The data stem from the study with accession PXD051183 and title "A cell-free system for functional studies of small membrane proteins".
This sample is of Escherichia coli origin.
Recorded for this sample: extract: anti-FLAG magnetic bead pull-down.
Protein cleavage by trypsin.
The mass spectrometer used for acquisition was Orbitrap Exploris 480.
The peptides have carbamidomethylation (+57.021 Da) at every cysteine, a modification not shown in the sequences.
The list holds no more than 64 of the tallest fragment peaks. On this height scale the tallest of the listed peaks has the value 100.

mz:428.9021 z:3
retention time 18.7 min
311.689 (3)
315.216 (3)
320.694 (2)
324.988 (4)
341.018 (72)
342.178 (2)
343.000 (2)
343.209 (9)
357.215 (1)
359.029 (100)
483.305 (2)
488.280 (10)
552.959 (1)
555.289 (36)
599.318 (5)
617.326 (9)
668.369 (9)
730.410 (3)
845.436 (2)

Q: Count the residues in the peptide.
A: 11 residues in total.

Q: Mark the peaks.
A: a3 at 315.216 | internal NQV at 342.178 | b3 at 343.209 | y3-NH3 at 357.215 | y4 at 488.280 | b5 at 555.289 | y5-H2O at 599.318 | y5 at 617.326 | b6 at 668.369 | y6 at 730.410 | y7 at 845.436

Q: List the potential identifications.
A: SRVPDLENQVK
Match probability: 99%